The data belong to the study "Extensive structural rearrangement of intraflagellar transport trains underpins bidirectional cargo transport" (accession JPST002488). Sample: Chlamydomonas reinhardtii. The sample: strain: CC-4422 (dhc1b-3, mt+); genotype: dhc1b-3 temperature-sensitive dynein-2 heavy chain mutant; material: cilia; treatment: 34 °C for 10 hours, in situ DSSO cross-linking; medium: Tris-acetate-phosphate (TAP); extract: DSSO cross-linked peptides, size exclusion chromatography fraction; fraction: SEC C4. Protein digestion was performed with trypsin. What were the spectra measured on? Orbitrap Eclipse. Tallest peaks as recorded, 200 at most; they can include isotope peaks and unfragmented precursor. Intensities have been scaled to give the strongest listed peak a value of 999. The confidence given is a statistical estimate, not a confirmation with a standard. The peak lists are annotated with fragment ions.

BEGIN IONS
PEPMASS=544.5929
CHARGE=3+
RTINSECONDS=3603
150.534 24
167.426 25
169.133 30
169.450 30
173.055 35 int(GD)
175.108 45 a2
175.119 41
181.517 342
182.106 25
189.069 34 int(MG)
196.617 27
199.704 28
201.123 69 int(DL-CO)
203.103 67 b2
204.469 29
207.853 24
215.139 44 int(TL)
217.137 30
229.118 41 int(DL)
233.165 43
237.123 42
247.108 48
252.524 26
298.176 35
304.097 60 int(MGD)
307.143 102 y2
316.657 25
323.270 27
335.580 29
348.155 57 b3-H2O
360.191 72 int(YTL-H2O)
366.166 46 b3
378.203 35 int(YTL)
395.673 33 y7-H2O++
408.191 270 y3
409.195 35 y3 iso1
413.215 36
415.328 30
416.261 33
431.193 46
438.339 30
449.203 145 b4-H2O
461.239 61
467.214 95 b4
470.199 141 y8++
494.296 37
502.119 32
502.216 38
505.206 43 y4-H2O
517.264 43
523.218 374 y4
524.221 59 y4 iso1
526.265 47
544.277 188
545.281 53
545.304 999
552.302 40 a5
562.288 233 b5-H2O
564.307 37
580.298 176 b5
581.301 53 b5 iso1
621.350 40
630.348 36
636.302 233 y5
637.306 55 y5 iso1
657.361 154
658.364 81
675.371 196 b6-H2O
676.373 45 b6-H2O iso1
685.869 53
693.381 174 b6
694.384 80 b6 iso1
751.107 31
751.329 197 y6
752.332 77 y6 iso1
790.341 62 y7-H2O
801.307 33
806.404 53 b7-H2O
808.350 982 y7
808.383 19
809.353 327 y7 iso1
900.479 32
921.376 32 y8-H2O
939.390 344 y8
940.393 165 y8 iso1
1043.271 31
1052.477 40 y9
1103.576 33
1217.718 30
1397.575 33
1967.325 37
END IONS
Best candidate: TTYTLLMGDLDTC[Carbamidomethyl]K, probability 0.99
Modifications: carbamidomethylation on C13
Chemical formula: C69H114N16O25S2
Share of listed intensity explained: 62%
Backbone bonds with an ion: 11 of 13
Neutral mass: 1630.757 Da
Order taken from the database: C13-K14